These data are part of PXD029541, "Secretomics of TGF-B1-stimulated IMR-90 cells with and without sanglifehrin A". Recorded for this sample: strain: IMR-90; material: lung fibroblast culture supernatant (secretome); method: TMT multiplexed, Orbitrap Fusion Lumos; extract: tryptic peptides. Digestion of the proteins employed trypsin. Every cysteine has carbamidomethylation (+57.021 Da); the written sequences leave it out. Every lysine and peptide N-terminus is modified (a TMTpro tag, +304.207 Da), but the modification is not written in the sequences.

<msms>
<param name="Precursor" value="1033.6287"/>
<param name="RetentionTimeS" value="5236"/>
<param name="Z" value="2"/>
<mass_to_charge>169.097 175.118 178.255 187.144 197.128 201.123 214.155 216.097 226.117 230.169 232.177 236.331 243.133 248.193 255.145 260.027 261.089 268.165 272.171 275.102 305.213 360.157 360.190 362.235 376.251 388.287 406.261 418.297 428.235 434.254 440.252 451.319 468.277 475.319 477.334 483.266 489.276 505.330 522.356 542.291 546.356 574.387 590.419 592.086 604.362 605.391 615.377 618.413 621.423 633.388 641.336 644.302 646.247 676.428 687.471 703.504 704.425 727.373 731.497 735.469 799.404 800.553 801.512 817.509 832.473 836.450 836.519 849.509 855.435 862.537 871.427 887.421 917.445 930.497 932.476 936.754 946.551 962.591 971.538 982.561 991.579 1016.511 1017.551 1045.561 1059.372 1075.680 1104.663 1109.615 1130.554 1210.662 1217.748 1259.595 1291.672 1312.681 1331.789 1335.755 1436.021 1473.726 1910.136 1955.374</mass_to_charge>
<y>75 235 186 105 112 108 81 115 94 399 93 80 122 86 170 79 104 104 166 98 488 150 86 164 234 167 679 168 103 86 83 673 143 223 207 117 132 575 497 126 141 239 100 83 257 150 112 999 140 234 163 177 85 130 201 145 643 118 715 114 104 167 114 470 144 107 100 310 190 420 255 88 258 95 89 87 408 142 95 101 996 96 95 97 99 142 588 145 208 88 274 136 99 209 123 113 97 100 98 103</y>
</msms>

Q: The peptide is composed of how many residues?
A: Its length is 13 residues.

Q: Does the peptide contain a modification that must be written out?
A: No, there is none to report.

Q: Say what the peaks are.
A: tag ion = 305.213; b1 = 406.261; y1 = 451.319; a2 = 477.334; b2 = 505.330; y2 = 522.356; a3 = 590.419; b3 = 618.413; y3 = 621.423; a4 = 703.504; b4 = 731.497; y4 = 735.469; y5 = 849.509; b5 = 862.537; y6 = 962.591; b6 = 991.579; y7 = 1075.680; b7 = 1104.663; b8 = 1217.748; b9 = 1331.789; y9 = 1335.755

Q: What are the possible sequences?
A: {"TVLIMELINNVAK": "almost certain"}

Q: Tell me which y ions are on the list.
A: y1, y2, y3, y4, y5, y6, y7 and y9.

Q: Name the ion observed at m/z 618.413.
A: Ion: b3. m/z: 618.413. Corresponds to the first 3 residues (TVL), charge 1+.